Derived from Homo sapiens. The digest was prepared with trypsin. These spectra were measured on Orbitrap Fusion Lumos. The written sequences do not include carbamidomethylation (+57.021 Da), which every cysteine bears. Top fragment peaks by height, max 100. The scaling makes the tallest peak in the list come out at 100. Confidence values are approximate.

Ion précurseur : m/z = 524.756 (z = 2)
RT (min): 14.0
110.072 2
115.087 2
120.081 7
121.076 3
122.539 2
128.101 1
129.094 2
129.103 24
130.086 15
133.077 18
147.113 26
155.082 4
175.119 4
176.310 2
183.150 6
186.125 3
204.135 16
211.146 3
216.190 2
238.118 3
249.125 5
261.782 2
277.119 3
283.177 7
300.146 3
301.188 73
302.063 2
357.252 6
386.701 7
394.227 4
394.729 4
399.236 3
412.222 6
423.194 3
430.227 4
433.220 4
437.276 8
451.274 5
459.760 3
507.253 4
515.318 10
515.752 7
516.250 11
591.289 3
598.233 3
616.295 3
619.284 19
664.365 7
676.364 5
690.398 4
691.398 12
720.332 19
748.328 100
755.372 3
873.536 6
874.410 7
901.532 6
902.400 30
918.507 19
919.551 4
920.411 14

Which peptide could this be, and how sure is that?
FERGEEPGK (prob. 99%)

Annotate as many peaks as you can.
Imm-F (120.081) | y1-H2O (129.103) | y1-NH3 (130.086) | y1 (147.113) | internal-PG (155.082) | y2-H2O (186.125) | y2 (204.135) | a2 (249.125) | b2 (277.119) | y3-H2O (283.177) | y3 (301.188) | y7++ (386.701) | y4-H2O (412.222) | b7++ (423.194) | y4 (430.227) | b3 (433.220) | precursor-H2O++ (515.752) | precursor-NH3++ (516.250) | a5 (591.289) | y6 (616.295) | b5 (619.284) | a6 (720.332) | b6 (748.328) | y7-NH3 (755.372) | a8 (874.410) | b8 (902.400)

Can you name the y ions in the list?
y1, y2, y3, y4, y6 and y7.

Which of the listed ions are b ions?
b2, b3, b5, b6, b7 and b8.

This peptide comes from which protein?
ATP-dependent RNA helicase A (DHX9, Q08211), residues 459 to 467.

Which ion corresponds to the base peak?
m/z 748.328 is assigned as b6, that is, the first 6 residues (FERGEE), charge 1+.